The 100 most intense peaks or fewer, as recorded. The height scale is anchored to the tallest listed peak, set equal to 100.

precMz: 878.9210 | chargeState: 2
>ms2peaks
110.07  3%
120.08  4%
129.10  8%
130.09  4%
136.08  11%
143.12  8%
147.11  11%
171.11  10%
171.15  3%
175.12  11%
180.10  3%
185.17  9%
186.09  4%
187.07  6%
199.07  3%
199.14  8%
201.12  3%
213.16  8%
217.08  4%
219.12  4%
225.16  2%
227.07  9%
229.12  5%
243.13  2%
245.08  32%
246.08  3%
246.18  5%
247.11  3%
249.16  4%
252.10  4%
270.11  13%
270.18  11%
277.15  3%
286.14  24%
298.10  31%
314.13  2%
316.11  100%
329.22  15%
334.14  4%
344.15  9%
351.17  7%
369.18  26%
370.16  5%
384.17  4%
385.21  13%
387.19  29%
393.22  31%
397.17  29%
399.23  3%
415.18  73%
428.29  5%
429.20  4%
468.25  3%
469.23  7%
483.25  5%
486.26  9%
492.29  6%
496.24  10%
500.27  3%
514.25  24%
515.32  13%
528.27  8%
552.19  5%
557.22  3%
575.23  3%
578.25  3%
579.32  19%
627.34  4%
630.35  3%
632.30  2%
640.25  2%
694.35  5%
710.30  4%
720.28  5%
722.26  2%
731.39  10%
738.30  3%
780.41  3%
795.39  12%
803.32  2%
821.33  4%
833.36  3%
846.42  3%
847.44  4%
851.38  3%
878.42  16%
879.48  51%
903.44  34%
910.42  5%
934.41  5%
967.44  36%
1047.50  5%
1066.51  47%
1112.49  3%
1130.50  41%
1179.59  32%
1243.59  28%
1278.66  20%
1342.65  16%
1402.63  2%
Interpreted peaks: y1-H2O = 129.10; y1-NH3 = 130.09; immonium Y = 136.08; internal AV-CO = 143.12; y1 = 147.11; internal AV = 171.11; internal VV-CO = 171.15; internal VI-CO = 185.17; internal DA = 187.07; internal VV = 199.14; internal VI = 213.16; a2 = 217.08; internal VM[Oxidation]-CO = 219.12; b2-H2O = 227.07; b2 = 245.08; b2 isotope = 246.08; y2 = 246.18; internal VM[Oxidation] = 247.11; internal IY-CO = 249.16; internal AVV = 270.18; internal IY = 277.15; internal DAV = 286.14; b3-H2O = 298.10; b3 = 316.11; y3-CH4SO = 329.22; internal SVM[Oxidation] = 334.14; internal DAVV = 385.21; a4 = 387.19; y3 = 393.22; b4-H2O = 397.17; b4 = 415.18; y4-CH4SO = 428.29; a5 = 486.26; y4 = 492.29; b5-H2O = 496.24; b5 = 514.25; y5-CH4SO = 515.32; y5 = 579.32; b6 = 627.34; y6-CH4SO = 630.35; y6 = 694.35; y7-CH4SO = 731.39; y7 = 795.39; y8-CH4SO = 846.42; y9-CH4SO = 903.44; y8 = 910.42; y9 = 967.44; y10-CH4SO = 1066.51; y10-H2O = 1112.49; y10 = 1130.50; y11-CH4SO = 1179.59; y11 = 1243.59; y12-CH4SO = 1278.66; y12 = 1342.65
Candidate peptides:
  EDAVVIYGDTDSVM[Oxidation]VK (confidence 99%)
Modifications: oxidation on M14 | Elemental formula: C75H121N17O29S | Calculated mass: 1755.8237 Da | Bonds covered: 14 of 15 | Order taken from the database: E1-D2

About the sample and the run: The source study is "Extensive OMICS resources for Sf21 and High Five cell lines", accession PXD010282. The study's record names Spodoptera frugiperda and Trichoplusia ni. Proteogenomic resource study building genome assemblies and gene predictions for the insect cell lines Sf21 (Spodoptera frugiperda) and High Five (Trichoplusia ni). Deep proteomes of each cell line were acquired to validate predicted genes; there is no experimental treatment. The sample: strain: Sf21; material: cells; extract: tryptic peptides, high pH reversed-phase prefractionated; method: MaxQuant Andromeda peak list, HCD FTMS. The protease here was trypsin. Charge deconvolution was applied to those fragments whose charge was readable.